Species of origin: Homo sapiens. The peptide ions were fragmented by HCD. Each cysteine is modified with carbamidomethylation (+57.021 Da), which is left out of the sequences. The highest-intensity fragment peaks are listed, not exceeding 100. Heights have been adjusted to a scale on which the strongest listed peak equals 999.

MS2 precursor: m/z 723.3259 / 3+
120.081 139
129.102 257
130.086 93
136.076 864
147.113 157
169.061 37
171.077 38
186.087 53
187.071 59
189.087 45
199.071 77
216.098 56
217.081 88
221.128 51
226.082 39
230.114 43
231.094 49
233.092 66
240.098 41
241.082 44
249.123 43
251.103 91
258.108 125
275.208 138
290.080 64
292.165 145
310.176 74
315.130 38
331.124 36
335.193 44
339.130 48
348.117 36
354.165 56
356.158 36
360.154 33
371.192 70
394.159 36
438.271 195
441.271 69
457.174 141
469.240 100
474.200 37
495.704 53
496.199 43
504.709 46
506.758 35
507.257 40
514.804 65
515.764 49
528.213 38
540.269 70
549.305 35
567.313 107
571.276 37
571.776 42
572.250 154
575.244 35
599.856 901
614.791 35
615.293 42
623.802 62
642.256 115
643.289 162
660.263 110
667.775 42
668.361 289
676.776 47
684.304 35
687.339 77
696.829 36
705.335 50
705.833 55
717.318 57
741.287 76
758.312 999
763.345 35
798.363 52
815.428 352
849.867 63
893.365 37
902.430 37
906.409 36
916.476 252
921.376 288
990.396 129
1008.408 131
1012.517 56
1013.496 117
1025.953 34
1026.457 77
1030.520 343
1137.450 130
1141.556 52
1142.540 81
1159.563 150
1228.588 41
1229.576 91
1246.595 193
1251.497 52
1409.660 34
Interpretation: [Acetyl]-QELCADYSENTFTEYKK
Confidence: 0.90
Modified residues: acetylation on the N-terminus
Formula: C94H138N22O35S
Calculated mass: 2166.9416 Da
Intensity explained: 51%
Protein: Vitamin D-binding protein (GC, P02774)
Taxon: Homo sapiens
Neutral mass: 2166.956 Da
Residues the ladder does not order: E2-C4, A5-D6
Annotated peaks: Imm-F 120.08, y1-H2O+ 129.10, y1-NH3+ 130.09, Imm-Y 136.08, y1+ 147.11, b1+ 171.08, internal-AD 187.07, internal-SE-CO 189.09, internal-SE-H2O 199.07, internal-NT 216.10, internal-SE 217.08, internal-TF-CO 221.13, internal-YS-H2O 233.09, internal-TF 249.12, internal-YS 251.10, y2+ 275.21, internal-YK 292.17, internal-SEN 331.12, internal-TEY 394.16, y3+ 438.27, internal-ELCA 474.20, y8-H2O++ 506.76, y8-H2O++ 13C 507.26, y8++ 515.76, y4-H2O+ 549.31, y4+ 567.31, y9-H2O++ 571.28, y9-NH3++ 571.78, y10-H2O++ 614.79, y10-NH3++ 615.29, y10++ 623.80, y5+ 668.36, y11++ 705.34, y11++ 13C 705.83, p-H2O+++ 717.32, b6-H2O+ 741.29, y13++ 798.36, y6+ 815.43, y7+ 916.48, y8-H2O+ 1012.52, y8-NH3+ 1013.50, y8+ 1030.52, y9-H2O+ 1141.56, y9-NH3+ 1142.54, y9+ 1159.56, y10-H2O+ 1228.59, y10-NH3+ 1229.58, y10+ 1246.60, y11+ 1409.66